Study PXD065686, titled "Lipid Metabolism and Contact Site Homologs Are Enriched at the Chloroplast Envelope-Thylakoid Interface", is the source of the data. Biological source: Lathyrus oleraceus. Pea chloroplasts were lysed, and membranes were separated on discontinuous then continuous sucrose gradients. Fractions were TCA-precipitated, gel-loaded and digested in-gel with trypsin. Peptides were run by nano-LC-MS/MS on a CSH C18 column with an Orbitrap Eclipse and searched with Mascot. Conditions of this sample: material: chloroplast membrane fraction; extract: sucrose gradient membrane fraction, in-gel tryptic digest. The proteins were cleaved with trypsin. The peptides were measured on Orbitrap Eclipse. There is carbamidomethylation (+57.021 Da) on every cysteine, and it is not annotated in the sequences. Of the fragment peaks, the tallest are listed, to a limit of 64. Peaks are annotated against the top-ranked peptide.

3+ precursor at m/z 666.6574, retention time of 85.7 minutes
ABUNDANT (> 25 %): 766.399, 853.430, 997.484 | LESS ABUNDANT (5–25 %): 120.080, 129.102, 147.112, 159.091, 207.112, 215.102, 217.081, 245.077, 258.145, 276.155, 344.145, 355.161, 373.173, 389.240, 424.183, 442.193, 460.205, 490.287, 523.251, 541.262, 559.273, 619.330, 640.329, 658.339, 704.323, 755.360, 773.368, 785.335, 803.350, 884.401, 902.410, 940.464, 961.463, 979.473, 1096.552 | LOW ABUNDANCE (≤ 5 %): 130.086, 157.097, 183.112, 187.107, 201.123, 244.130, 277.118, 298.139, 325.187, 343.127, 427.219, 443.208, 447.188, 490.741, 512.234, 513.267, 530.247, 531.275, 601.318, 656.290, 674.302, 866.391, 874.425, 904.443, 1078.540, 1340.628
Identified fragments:
997.484: y9
853.430: y7
766.399: y6
902.410: b9
940.464: y8
619.330: y5
245.077: internal DE
773.368: b8
541.262: b6-18
979.473: y9-18
884.401: b9-18
490.287: y4
559.273: b6
442.193: b5-18
120.080: F immonium
276.155: y2
344.145: internal VDE
1096.552: y10
640.329: b7-18
658.339: b7
460.205: b5
389.240: y3
217.081: internal SE
258.145: y2-18
147.112: y1
355.161: b4-18
215.102: internal VD
755.360: b8-18
373.173: b4
129.102: a2
601.318: y5-18
157.097: b2
1078.540: y10-18
427.219: y7^2
277.118: internal FE
1340.628: y12
531.275: a6
130.086: y1-17
244.130: b3
187.107: internal SV
Proposed sequence: VGSESVVDEVGSSFETIEK (0.99)
Calculated monoisotopic mass: 1996.9477 Da
Share of listed intensity explained: 83%
Bonds covered: 17 of 18
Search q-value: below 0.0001
Taxon: Pisum sativum
Measured neutral mass: 1996.950 Da